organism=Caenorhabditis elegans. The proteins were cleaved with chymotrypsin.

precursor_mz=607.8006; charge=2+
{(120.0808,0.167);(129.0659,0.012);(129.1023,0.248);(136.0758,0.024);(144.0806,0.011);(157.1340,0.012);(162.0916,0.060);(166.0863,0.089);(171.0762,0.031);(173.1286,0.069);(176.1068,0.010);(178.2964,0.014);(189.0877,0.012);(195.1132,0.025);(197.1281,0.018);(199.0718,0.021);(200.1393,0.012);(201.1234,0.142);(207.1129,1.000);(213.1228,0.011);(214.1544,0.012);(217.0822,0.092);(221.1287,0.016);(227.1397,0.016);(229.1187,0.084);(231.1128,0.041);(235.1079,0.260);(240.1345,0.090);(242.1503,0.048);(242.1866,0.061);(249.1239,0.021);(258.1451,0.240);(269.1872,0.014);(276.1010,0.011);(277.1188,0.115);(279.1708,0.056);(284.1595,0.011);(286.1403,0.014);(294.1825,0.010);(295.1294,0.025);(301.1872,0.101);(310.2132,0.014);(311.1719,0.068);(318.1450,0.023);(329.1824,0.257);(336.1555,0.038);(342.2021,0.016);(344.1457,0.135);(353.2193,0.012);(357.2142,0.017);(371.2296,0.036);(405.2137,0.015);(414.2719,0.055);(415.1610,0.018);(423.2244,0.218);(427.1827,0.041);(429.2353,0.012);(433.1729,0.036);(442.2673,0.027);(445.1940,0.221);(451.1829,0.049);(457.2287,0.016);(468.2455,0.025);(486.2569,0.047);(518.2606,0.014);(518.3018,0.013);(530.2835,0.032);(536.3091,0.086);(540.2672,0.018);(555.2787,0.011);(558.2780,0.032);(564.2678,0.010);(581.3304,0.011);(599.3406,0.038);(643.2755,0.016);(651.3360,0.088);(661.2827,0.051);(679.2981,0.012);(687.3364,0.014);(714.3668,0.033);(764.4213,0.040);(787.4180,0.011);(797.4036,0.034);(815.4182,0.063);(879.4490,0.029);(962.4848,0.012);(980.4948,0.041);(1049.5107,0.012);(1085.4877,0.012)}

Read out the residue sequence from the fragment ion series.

The precursor at m/z 607.8006 with charge 2+ has a neutral mass of 1213.587 Da.

y series (read from the C-terminus; start 19.018, water plus a proton):
y1 166.0863: +147.0685 = F
y2 295.1294: +129.0431 = E
y3 423.2244: +128.0950 = K
y4 536.3091: +113.0847 = L/I
y5 651.3360: +115.0269 = D
y6 764.4213: +113.0853 = L/I
y7 879.4490: +115.0277 = D
y8 980.4948: +101.0458 = T
The gap from the last y ion to the whole peptide (MH+) is 234.10, which corresponds to possibly A + Y, or F + S, or H + P

b series from the N-terminal end, starting value H+ (1.007):
b2 235.1079: +234.1006 = possibly A + Y, or F + S, or H + P
b3 336.1555: +101.0476 = T
b4 451.1829: +115.0274 = D
b5 564.2678: +113.0849 = L/I
b6 679.2981: +115.0303 = D
b? 1049.5107: +370.2126 = residues left unassigned
Difference between MH+ less water and the last b ion: 147.07 = F

Together the steps give {234.1006}TDLDLKEF, with each open stretch written as its mass. Each L may be isoleucine.

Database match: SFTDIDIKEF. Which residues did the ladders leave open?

234.1006 Da is SF, whose residues add up to 234.100.
The peptide's calculated mass is 1213.587 Da.

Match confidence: 0.99
Ion assignments:
a2	207.1129
b2	235.1079
int(KE)	258.1451
int(TDID)	445.1940
y3	423.2244
immonium F	120.0808
int(DI-CO)	201.1234
int(DID)	344.1457
y2-H2O	277.1188
int(TD)	217.0822
int(KE-H2O)	240.1345
y1	166.0863
y5	651.3360
y4	536.3091
int(DI)	229.1187
int(IK)	242.1866
b6-H2O	661.2827
b4	451.1829
int(DIKE)	486.2569
y8	980.4948
int(FT-H2O)	231.1128
y6	764.4213
b3	336.1555
b4-H2O	433.1729
int(IKE)	371.2296
y7	879.4490
y2	295.1294
b3-H2O	318.1450
int(FT)	249.1239
int(TD-H2O)	199.0718
int(DIK)	357.2142
int(IDI)	342.2021
int(DIDI)	457.2287
int(FT-CO)	221.1287
y3-H2O	405.2137
y4-H2O	518.3018
b6	679.2981
int(TD-CO)	189.0877
b9	1049.5107
int(IKE-H2O)	353.2193
y8-H2O	962.4848
y9-H2O(2+)	555.2787
b5	564.2678